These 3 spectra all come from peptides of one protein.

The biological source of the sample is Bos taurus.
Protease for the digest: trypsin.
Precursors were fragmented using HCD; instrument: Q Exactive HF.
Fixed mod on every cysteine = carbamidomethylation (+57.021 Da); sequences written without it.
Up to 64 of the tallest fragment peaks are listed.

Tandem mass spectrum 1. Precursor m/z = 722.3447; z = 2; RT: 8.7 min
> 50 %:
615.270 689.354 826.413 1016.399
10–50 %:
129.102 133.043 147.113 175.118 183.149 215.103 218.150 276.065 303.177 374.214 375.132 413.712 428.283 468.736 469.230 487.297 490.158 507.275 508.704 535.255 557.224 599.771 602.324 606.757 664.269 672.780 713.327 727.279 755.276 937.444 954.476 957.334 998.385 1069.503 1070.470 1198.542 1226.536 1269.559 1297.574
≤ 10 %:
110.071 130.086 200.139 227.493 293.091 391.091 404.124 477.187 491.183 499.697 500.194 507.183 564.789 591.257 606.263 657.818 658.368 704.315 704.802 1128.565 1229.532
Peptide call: EGEDNSNRNPIAK
Confidence: 98%
Competing matches: -
Annotation:
147.113 y1
218.150 y2
428.283 y4
507.275 y9++
1128.565 y10
564.789 y10++
657.818 y12++
1016.399 b9
508.704 b9++
557.224 b10++
1226.536 b11
1297.574 b12
129.102 y1-H2O
130.086 y1-NH3
200.139 y2-H2O
998.385 b9-H2O
499.697 b9-H2O++
500.194 b9-NH3++
1198.542 a11
713.327 precursor-H2O++
Another precursor seems to contribute: VDCDQHSDIAQR, charge 2, m/z 722.31; its peaks: y1 175.118, b2 215.103, y2 303.177, y3 374.214, b3 375.132, y4 487.297, b4 490.158, y5 602.324, y6 689.354, b6 755.276, y7 826.413, y8 954.476, b8 957.334, y9 1069.503, y10 1229.532

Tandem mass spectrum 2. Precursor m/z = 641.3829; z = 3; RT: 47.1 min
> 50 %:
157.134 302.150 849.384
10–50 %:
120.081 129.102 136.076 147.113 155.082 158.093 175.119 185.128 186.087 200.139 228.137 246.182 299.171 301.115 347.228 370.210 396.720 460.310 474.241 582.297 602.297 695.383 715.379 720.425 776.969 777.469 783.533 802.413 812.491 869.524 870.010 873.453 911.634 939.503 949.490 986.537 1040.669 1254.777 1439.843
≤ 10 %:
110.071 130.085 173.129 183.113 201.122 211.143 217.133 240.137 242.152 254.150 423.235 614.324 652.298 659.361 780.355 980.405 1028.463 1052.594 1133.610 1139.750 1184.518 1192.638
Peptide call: ALNALGQDVEKPLILTVK
Confidence: 99%
Competing matches: -
Annotation:
147.113 y1
246.182 y2
347.228 y3
460.310 y4
783.533 y7
911.634 y8
1040.669 y9
1139.750 y10
1254.777 y11
1439.843 y13
720.425 y13++
776.969 y14++
812.491 y15++
869.524 y16++
185.128 b2
299.171 b3
370.210 b4
129.102 y1-H2O
130.085 y1-NH3
157.134 a2
242.152 int ALG
301.115 int GQD
777.469 y14++ isotope

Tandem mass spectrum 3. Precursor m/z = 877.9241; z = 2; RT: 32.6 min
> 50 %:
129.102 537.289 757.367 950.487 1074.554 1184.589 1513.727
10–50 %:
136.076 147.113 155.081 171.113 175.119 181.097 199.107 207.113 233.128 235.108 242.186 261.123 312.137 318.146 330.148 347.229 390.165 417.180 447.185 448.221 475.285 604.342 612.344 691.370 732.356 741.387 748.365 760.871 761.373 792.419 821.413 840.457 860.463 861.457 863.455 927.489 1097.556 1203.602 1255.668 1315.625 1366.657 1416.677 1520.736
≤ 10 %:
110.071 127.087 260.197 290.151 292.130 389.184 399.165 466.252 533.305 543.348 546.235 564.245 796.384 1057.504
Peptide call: YAGPYEFSVEHQSLK
Confidence: 99%
Competing matches: -
Annotation:
147.113 y1
260.197 y2
347.229 y3
475.285 y4
612.344 y5
741.387 y6
840.457 y7
927.489 y8
1074.554 y9
1203.602 y10
1366.657 y11
732.356 y12++
1520.736 y13
760.871 y13++
796.384 y14++
235.108 b2
292.130 b3
389.184 b4
129.102 y1-H2O
242.186 y2-H2O
207.113 a2
318.146 int GPY
390.165 int PYE
447.185 int GPYE
110.071 imm H
136.076 imm Y
761.373 y13++ isotope

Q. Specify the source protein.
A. Desmoglein 3 (DSG3, E1BM91).

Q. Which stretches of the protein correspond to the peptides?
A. EGEDNSNRNPIAK (59-71), ALNALGQDVEKPLILTVK (128-145), YAGPYEFSVEHQSLK (520-534).

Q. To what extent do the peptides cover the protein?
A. The peptides cover 46 of the 988 residues, i.e. 5%.